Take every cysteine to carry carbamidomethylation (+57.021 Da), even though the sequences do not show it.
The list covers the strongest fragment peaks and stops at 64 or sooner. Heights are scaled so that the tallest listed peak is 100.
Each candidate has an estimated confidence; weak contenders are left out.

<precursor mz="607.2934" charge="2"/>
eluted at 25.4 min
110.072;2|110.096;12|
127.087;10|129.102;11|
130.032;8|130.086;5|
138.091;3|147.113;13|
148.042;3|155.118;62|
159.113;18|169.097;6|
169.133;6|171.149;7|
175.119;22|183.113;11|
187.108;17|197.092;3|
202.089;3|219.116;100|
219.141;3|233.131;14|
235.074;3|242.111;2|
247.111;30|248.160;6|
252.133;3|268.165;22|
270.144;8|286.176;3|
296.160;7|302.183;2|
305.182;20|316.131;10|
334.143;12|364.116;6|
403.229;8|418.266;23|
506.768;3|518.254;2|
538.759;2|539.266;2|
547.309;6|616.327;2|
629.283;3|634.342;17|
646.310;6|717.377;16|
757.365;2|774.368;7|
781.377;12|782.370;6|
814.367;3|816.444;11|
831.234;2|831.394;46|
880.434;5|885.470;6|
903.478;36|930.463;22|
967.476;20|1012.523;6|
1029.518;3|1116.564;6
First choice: M[+15.9949]VSVM[+15.9949]SELGTK
Estimated probability: 99%
PTMs: oxidation on M1 and oxidation on M5 | Elemental formula: C49H88N12O19S2 | Monoisotopic mass: 1212.5730 Da | Precursor error: -0.6 ppm | Intensity explained: 53% | Backbone bonds with an ion: 9 of 10 | Protein's organism: Phaeodactylum tricornutum
Fragment matches:
147.113 → y1 +K
248.160 → y2 +T
305.182 → y3 +G
418.266 → y4 +L
547.309 → y5 +E
634.342 → y6 +S
781.377 → y7 +M[+15.9949]
967.476 → y9 +SV
247.111 → b2 +M[+15.9949]V
334.143 → b3 +S
129.102 → y1-H2O
130.086 → y1-NH3
616.327 → y6-H2O
717.377 → y7-CH4SO
816.444 → y8-CH4SO
903.478 → y9-CH4SO
183.113 → b2-CH4SO
270.144 → b3-CH4SO
316.131 → b3-H2O
219.116 → a2
268.165 → VSV-H2O internal
286.176 → VSV internal
364.116 → M[+15.9949]SE internal

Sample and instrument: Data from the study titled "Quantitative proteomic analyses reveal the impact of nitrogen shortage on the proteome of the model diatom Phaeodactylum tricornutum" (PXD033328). Taxon: Phaeodactylum tricornutum. The study provides a reference proteome of the model diatom Phaeodactylum tricornutum under nitrogen shortage. Cells were grown for 7 days in triplicate flasks in nitrogen-rich (10N10P) or nitrate-free (00N10P) artificial seawater medium, and proteomes were compared by label-free quantitative proteomics. Digested with trypsin. Instrument used: Q Exactive HF. Fragmentation used: HCD.